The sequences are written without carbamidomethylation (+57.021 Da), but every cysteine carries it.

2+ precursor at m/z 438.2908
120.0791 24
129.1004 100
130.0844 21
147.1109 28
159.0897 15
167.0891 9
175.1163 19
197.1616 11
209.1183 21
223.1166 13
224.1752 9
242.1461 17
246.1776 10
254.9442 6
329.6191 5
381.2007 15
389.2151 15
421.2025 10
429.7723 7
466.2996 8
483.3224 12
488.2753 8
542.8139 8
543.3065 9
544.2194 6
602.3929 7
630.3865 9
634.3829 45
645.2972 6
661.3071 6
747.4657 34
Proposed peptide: KLGALFVK (confidence 99%)
Calculated mass: 874.5640 Da
Precursor mass error: +3.4 ppm
Cleavages seen: 5 of 7
Fragment matches:
120.0791 24 imm. F
129.1004 100 y1-H2O
130.0844 21 y1-NH3
147.1109 28 y1
159.0897 15 none
167.0891 9 none
175.1163 19 none
197.1616 11 none
209.1183 21 none
223.1166 13 none
224.1752 9 b2-H2O
242.1461 17 LGA internal
246.1776 10 y2
254.9442 6 none
329.6191 5 none
381.2007 15 none
389.2151 15 GALF internal
421.2025 10 none
429.7723 7 prec-NH3++
466.2996 8 b5-NH3
483.3224 12 b5
488.2753 8 none
542.8139 8 none
543.3065 9 none
544.2194 6 none
602.3929 7 a6
630.3865 9 b6
634.3829 45 y6
645.2972 6 none
661.3071 6 none
747.4657 34 y7

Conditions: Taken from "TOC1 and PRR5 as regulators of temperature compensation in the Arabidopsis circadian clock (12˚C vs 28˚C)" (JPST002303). The sample derives from Arabidopsis thaliana. Peptides were generated by digestion with trypsin. Mass spectrometer: Orbitrap Exploris 480. Fragmentation method: HCD.